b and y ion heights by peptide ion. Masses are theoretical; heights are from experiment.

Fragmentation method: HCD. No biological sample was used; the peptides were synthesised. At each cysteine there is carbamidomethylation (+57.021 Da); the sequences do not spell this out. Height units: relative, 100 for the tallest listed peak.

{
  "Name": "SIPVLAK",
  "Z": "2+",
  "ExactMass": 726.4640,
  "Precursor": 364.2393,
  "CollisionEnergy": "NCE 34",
  "mz": [147.113, 201.123, 218.150, 264.181, 331.234, 430.302, 527.355],
  "RelativeIntensity": [70, 24, 78, 36, 100, 45, 75],
  "annotation": ["y1", "b2", "y2", "y5++", "y3", "y4", "y5"]
}

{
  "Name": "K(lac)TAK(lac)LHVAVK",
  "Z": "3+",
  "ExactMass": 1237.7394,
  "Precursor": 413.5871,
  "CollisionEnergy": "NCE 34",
  "mz": [147.113, 159.113, 187.108, 246.181, 277.176, 302.171, 317.218, 333.719, 373.208, 412.237, 416.287, 433.777, 461.771, 469.295, 497.290, 519.819, 553.346, 573.324, 666.430, 686.408, 823.467, 866.546, 922.536, 937.583, 993.573],
  "RelativeIntensity": [100, 7, 11, 38, 8, 20, 59, 6, 46, 68, 40, 29, 18, 33, 11, 14, 64, 11, 76, 8, 14, 42, 2, 11, 3],
  "annotation": ["y1", "y3++", "b3++", "y2", "y5++", "b2", "y3", "y6++", "b3", "b6++", "y4", "y7++", "b7++", "y8++", "b8++", "y9++", "y5", "b4", "y6", "b5", "b6", "y7", "b7", "y8", "b8"]
}

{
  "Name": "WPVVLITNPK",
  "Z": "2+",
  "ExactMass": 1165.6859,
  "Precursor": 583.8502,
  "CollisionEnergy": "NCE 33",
  "mz": [147.113, 244.166, 284.139, 358.208, 383.208, 459.256, 482.276, 490.811, 572.340, 685.424, 784.493, 883.561, 980.614],
  "RelativeIntensity": [17, 46, 17, 20, 31, 43, 6, 28, 40, 75, 100, 54, 92],
  "annotation": ["y1", "y2", "b2", "y3", "b3", "y4", "b4", "y9++", "y5", "y6", "y7", "y8", "y9"]
}

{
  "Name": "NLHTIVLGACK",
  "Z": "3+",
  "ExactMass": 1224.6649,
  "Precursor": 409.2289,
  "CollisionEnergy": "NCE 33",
  "mz": [147.113, 307.143, 365.193, 378.181, 435.202, 466.241, 548.286, 579.325, 678.393],
  "RelativeIntensity": [52, 68, 26, 21, 100, 35, 60, 25, 17],
  "annotation": ["y1", "y2", "b3", "y3", "y4", "b4", "y5", "b5", "b6"]
}

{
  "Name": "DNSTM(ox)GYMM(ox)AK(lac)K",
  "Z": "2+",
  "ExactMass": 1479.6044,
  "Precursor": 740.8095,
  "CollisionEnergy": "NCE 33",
  "mz": [147.113, 230.077, 317.109, 347.229, 418.266, 532.235, 565.301, 582.759, 696.342, 859.405, 916.318, 916.427, 1063.462, 1164.510, 1251.542],
  "RelativeIntensity": [36, 57, 12, 39, 40, 10, 32, 4, 54, 22, 2, 100, 32, 14, 5],
  "annotation": ["y1", "b2", "b3", "y2", "y3", "y8++", "y4", "y9++", "y5", "y6", "b8", "y7", "y8", "y9", "y10"]
}

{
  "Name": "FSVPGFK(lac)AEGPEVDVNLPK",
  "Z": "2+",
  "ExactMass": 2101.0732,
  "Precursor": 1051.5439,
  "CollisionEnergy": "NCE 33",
  "mz": [147.113, 235.108, 244.166, 357.250, 471.293, 570.361, 685.388, 784.456, 884.959, 1010.552, 1067.573, 1196.616, 1267.653, 1467.769, 1614.837, 1671.859, 1768.912],
  "RelativeIntensity": [15, 15, 100, 9, 22, 23, 20, 9, 71, 32, 70, 41, 66, 20, 4, 8, 15],
  "annotation": ["y1", "b2", "y2", "y3", "y4", "y5", "y6", "y7", "y16++", "y9", "y10", "y11", "y12", "y13", "y14", "y15", "y16"]
}